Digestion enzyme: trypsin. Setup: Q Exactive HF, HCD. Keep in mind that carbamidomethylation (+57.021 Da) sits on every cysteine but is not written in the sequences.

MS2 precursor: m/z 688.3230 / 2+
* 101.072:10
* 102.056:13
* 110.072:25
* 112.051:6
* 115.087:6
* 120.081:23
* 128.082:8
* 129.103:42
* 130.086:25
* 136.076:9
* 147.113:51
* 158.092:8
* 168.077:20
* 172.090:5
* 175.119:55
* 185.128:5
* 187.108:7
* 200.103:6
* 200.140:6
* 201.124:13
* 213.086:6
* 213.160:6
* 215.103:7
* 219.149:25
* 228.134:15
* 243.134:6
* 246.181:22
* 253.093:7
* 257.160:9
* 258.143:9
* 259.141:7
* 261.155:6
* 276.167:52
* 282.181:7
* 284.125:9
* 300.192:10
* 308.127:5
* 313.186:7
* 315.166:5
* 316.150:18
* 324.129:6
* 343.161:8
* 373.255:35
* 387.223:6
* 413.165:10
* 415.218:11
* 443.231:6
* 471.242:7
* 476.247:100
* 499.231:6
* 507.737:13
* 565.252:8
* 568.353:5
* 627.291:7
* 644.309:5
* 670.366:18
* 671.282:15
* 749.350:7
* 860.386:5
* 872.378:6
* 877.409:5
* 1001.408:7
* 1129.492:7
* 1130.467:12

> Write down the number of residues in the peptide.
11 residues long.

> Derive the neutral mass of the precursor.
The value is 1374.631 Da, the product of (m/z − 1.00728) and 2.

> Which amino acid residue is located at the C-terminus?
K = lysine.

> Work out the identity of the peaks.
147.11	y1
129.10	y1-H2O
130.09	y1-NH3
219.15	a2
110.07	immonium H
120.08	immonium F
246.18	y2
507.74	y8²⁺
102.06	immonium E
1130.47	b9
101.07	immonium Q
565.25	y9²⁺
1129.49	y9
1001.41	b8
749.35	y6
627.29	b5
872.38	b7
499.23	b4
877.41	y7
860.39	y7-NH3

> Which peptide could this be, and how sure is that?
FVDHQNMEEVK
Posterior probability: 99%

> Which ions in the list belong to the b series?
b4, b5, b7, b8 and b9.